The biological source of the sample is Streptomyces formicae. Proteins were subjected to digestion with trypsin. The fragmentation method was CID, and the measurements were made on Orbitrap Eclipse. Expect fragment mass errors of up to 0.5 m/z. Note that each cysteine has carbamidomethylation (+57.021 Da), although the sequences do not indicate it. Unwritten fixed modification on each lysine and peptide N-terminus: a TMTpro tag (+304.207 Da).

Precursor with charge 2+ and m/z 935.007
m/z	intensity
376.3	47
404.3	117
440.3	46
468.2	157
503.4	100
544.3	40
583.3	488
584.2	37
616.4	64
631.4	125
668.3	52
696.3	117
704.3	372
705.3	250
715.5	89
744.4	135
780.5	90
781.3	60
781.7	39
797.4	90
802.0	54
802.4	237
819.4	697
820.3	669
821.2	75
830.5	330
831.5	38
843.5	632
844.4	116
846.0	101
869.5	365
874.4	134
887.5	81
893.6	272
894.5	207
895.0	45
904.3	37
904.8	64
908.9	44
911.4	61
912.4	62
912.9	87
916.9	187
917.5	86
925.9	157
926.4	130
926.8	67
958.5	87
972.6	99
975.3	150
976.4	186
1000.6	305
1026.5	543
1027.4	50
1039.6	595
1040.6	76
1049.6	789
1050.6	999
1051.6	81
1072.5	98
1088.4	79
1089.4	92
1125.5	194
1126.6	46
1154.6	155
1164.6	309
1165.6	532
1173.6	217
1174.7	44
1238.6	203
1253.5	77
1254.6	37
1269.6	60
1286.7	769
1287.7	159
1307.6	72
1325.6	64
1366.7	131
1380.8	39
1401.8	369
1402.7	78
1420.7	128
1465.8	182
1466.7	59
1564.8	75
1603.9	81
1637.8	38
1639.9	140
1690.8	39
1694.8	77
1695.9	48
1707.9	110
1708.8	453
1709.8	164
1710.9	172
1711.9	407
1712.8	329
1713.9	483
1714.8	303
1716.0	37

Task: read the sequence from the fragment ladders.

Charge 2+ and m/z 935.007 put the neutral mass of the precursor at 1867.999 Da.

Beginning at water plus a proton (19.018), read the y ions from the C-terminus:
y 544.3: +525.3 = an unread stretch
y 631.4: +87.1 = S
y 744.4: +113.0 = L/I
y 843.5: +99.1 = V
y 958.5: +115.0 = D
y 1072.5: +114.0 = N
y 1173.6: +101.1 = T
y 1286.7: +113.1 = L/I
y 1401.8: +115.1 = D
Interval from the last y ion to the full peptide (MH+): 467.2 = Y with the terminal +304.21

Starting from a proton (1.007), the b series reads from the N-terminus:
b1 468.2: +467.2 = Y with the terminal +304.21
b2 583.3: +115.1 = D
b3 696.3: +113.0 = L/I
b4 797.4: +101.1 = T
b5 911.4: +114.0 = N
b6 1026.5: +115.1 = D
b7 1125.5: +99.0 = V
b8 1238.6: +113.1 = L/I
b9 1325.6: +87.0 = S
b 1694.8: +369.2 = an unread stretch
From the final b ion to the full peptide (MH+, water subtracted): 156.2 = R

Combined: YDLTNDVLS<gap 369.2>R. These steps give only the mass of each gap. Any L could be I.

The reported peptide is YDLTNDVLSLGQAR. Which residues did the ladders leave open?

369.2: LGQA, 369.201 by calculation
The whole peptide comes to 1867.996 Da, against 1867.999 measured.

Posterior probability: 0.99
What each peak is: 544.3 -> y5 | 631.4 -> y6 | 744.4 -> y7 | 843.5 -> y8 | 958.5 -> y9 | 1072.5 -> y10 | 1173.6 -> y11 | 1286.7 -> y12 | 1401.8 -> y13 | 468.2 -> b1 | 583.3 -> b2 | 696.3 -> b3 | 797.4 -> b4 | 911.4 -> b5 | 1026.5 -> b6 | 1125.5 -> b7 | 1238.6 -> b8 | 1325.6 -> b9 | 1694.8 -> b13 | 1269.6 -> y12-NH3 | 1307.6 -> b9-H2O | 1420.7 -> b10-H2O | 440.3 -> a1 | 668.3 -> a3 | 925.9 -> prec-H2O++ | 584.2 -> b2 M+1 | 844.4 -> y8 M+1 | 1027.4 -> b6 M+1 | 1126.6 -> b7 M+1 | 1174.7 -> y11 M+1 | 1287.7 -> y12 M+1 | 1402.7 -> y13 M+1 | 1695.9 -> b13 M+1